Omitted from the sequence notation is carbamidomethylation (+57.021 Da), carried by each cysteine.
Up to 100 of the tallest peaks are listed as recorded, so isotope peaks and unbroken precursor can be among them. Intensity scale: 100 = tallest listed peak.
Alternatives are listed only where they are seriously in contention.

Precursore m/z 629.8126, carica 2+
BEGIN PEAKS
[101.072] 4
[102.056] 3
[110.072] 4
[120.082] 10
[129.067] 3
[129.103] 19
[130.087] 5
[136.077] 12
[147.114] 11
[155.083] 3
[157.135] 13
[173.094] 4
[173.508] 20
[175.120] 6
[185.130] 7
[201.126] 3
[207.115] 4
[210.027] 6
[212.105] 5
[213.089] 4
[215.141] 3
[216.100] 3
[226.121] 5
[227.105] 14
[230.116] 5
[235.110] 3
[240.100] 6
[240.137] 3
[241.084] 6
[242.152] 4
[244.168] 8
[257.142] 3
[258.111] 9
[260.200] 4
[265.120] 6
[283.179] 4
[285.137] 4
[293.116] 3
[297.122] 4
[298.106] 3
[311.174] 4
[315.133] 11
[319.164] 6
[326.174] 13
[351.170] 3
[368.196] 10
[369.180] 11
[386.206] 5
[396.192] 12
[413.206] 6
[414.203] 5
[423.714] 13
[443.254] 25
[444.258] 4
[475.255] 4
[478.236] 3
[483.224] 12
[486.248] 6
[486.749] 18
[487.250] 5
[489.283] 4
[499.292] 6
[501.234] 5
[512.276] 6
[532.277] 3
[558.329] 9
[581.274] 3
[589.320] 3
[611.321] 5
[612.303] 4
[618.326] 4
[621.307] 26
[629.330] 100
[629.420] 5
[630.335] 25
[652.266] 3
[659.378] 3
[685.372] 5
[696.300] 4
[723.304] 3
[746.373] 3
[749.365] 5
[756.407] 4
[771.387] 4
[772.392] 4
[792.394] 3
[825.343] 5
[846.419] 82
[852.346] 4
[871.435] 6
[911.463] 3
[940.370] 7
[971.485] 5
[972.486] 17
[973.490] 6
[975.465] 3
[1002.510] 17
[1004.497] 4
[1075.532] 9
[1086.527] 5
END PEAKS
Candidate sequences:
- ATNTDAWGPTPK (90%)
Mods: none; Calculated monoisotopic mass: 1257.5990 Da; Cleavages seen: 8 of 11; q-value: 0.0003; From protein: Epsin-5 (ENT5, Q03769); Residues: 40-51; Species: Saccharomyces cerevisiae
Fragment matches:
| m/z | ion |
|---|---|
| 147.114 | y1 |
| 244.168 | y2 |
| 499.292 | y5 |
| 685.372 | y6 |
| 756.407 | y7 |
| 871.435 | y8 |
| 972.486 | y9 |
| 486.749 | y9²⁺ |
| 1086.527 | y10 |
| 173.094 | b2 |
| 129.103 | y1-H2O |
| 130.087 | y1-NH3 |
| 478.236 | y9-NH3²⁺ |
| 155.083 | b2-H2O |
| 487.250 | y9²⁺ isotope |
| 973.490 | y9 isotope |

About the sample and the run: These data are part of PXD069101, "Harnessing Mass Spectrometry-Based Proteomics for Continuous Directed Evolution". Sample organism: Saccharomyces cerevisiae. Sample conditions: method: nano C18 LC, Orbitrap Fusion DDA, label-free. The digesting enzyme was trypsin. Precursor fragmentation: HCD.